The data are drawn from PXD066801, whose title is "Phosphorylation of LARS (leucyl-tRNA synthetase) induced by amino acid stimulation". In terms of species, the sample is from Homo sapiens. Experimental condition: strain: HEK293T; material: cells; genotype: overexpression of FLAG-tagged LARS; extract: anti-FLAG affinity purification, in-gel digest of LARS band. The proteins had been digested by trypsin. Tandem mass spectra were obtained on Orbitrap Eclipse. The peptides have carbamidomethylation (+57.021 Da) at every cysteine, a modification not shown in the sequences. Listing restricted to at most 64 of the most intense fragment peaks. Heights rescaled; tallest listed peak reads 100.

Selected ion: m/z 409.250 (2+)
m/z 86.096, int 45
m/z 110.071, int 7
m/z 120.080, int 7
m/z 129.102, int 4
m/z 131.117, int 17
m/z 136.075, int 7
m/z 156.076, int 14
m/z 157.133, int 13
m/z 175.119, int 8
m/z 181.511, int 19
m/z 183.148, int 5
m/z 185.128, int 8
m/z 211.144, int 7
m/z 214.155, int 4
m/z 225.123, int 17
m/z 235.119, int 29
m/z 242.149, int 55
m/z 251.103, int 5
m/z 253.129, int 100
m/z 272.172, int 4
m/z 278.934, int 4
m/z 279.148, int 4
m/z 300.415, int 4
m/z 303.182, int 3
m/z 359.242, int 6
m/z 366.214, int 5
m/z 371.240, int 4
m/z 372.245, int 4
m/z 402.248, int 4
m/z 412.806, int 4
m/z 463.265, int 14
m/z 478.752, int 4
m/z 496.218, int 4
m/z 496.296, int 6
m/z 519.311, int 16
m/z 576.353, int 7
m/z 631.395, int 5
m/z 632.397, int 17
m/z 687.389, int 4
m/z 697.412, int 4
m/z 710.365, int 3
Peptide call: LQIPIPH 99%
Mods: none
Molecular formula: C39H64N10O9
Calculated monoisotopic mass: 816.4858 Da
Backbone bonds with an ion: 5 of 6
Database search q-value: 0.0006
Precursor neutral mass: 816.485 Da
Termini: one end was not made by the enzyme
Order taken from the database: L1-Q2
Peak assignments:
86.096	immonium L/I
110.071	immonium H
156.076	y1
183.148	int(IP-CO)
211.144	int(IP)
214.155	a2
225.123	b2-NH3
235.119	y2-H2O
242.149	b2
253.129	y2
366.214	y3
463.265	y4
576.353	y5